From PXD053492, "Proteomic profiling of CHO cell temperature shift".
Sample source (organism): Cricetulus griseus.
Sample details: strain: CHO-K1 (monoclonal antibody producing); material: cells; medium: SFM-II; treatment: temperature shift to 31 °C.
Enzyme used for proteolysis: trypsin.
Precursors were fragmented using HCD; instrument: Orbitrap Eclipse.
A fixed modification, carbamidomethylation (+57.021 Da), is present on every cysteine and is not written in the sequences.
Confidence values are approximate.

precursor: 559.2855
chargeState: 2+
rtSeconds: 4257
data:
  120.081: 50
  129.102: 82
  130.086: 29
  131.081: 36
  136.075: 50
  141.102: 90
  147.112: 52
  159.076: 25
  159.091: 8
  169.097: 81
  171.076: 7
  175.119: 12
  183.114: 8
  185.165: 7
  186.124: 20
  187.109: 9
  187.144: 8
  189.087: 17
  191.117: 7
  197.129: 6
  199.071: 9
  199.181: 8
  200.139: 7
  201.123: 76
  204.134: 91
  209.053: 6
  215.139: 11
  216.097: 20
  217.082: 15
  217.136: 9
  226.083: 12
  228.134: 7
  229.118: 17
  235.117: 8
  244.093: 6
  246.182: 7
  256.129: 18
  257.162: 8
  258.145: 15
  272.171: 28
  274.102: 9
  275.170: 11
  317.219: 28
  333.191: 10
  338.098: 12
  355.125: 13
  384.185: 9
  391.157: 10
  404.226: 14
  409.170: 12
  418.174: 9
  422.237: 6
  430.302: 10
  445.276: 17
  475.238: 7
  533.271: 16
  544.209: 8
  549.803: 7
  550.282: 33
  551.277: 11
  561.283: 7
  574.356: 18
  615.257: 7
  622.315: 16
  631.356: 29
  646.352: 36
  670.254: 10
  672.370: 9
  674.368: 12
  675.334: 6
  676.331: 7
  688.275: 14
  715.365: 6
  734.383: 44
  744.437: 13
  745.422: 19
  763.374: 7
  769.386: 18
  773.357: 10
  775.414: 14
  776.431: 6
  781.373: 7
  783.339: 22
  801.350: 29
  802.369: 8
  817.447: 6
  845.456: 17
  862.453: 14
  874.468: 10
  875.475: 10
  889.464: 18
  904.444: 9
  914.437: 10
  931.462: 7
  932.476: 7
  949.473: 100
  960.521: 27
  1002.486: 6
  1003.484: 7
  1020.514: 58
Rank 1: PASQCGSLIGK
How sure: very high, 99%
PTMs: only the fixed ones; Monoisotopic mass: 1116.5597 Da; Precursor error: -2.9 ppm; Explained intensity: 58%; Precursor neutral mass: 1116.556 Da; Cleavage: one end was not made by the enzyme
Matched peaks: 129.102 y1-H2O+, 130.086 y1-NH3+, 131.081 internal-AS-CO, 141.102 a2+, 147.112 y1+, 159.076 internal-AS, 169.097 b2+, 183.114 internal-SL-H2O, 186.124 y2-H2O+, 187.109 y2-NH3+, 201.123 internal-SL, 204.134 y2+, 216.097 internal-SQ, 228.134 a3+, 256.129 b3+, 258.145 internal-GSL, 317.219 y3+, 384.185 b4+, 418.174 internal-CGSL, 430.302 y4+, 475.238 y9++, 544.209 b5+, 550.282 prec-H2O++, 574.356 y6+, 670.254 b7-H2O+, 688.275 b7+, 734.383 y7+, 773.357 a8+, 783.339 b8-H2O+, 801.350 b8+, 862.453 y8+, 914.437 b9+, 931.462 y9-H2O+, 949.473 y9+, 1002.486 y10-H2O+, 1003.484 y10-NH3+, 1020.514 y10+